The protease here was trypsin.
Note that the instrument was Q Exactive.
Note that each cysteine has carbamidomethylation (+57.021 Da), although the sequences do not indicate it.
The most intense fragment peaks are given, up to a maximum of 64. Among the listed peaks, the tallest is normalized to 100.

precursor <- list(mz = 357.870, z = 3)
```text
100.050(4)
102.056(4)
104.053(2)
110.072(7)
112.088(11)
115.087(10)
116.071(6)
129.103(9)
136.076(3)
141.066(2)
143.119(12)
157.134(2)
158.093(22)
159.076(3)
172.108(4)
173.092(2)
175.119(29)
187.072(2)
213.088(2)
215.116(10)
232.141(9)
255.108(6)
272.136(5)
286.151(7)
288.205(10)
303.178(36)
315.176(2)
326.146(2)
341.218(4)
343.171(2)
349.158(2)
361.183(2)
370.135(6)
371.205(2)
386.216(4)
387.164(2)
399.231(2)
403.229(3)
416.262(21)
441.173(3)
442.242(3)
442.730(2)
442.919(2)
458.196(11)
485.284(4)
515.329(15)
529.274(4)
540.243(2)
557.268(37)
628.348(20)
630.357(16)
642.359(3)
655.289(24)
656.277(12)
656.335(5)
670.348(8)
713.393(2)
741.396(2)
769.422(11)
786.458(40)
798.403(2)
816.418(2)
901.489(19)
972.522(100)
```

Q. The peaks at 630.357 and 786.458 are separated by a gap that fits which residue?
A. The gap is 156.101, which matches arginine (R), residue mass 156.101.

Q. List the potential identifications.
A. VADRDVIAGR
Estimated confidence: 0.99

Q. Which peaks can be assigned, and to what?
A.
m/z 175.119: y1
m/z 232.141: y2
m/z 303.178: y3
m/z 416.262: y4
m/z 515.329: y5
m/z 630.357: y6
m/z 786.458: y7
m/z 901.489: y8
m/z 972.522: y9
m/z 442.242: b4
m/z 557.268: b5
m/z 656.335: b6
m/z 769.422: b7
m/z 158.093: y1-NH3
m/z 215.116: y2-NH3
m/z 286.151: y3-NH3
m/z 399.231: y4-NH3
m/z 442.730: y8-NH3++
m/z 540.243: b5-NH3
m/z 143.119: a2
m/z 529.274: a5
m/z 159.076: int. AD-CO
m/z 187.072: int. AD
m/z 272.136: int. DR
m/z 341.218: int. VIAG
m/z 343.171: int. ADR
m/z 371.205: int. RDV
m/z 387.164: int. DRD
m/z 458.196: int. ADRD
m/z 112.088: imm R-NH3

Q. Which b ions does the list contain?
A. b4, b5, b6 and b7.